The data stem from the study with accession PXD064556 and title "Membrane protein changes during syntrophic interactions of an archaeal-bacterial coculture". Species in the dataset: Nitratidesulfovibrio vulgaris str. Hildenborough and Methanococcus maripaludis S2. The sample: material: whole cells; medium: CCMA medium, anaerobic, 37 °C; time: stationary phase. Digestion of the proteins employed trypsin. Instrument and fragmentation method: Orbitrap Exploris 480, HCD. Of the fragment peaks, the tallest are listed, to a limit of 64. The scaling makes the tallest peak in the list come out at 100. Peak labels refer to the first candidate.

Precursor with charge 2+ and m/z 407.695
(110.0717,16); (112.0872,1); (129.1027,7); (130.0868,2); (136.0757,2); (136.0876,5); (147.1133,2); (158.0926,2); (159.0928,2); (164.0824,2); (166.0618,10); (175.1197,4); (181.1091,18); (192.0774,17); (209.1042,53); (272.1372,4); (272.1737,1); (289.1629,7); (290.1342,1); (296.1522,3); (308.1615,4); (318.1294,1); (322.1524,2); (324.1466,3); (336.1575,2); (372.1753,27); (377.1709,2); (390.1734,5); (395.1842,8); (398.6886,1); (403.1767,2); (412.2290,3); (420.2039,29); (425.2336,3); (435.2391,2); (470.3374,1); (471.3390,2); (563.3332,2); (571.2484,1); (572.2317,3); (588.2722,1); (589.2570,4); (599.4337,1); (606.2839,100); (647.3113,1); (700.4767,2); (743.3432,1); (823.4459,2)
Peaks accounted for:
* 606.2839 = y5
* 209.1042 = b2
* 420.2039 = y4
* 372.1753 = y6++
* 181.1091 = a2
* 110.0717 = immonium H
* 395.1842 = b3
* 289.1629 = y3
* 589.2570 = y5-NH3
* 175.1197 = y1
* 272.1372 = y3-NH3
* 324.1466 = internal HW
* 296.1522 = internal HW-CO
* 403.1767 = y4-NH3
* 158.0926 = y1-NH3
* 159.0928 = immonium W
* 377.1709 = b3-H2O
* 112.0872 = immonium R-NH3
* 290.1342 = internal WM-CO
* 743.3432 = y6
* 398.6886 = parent-H2O++
* 318.1294 = internal WM
Top hit: AHWMGGR, probability 0.99
PTMs: none
Elemental formula: C35H51N13O8S
Intensity explained: 77%
Bonds covered: 5 of 6
Protein match: Dihydroorotase (pyrC, Q727F3)
Protein positions: 413-419
Neutral mass: 813.375 Da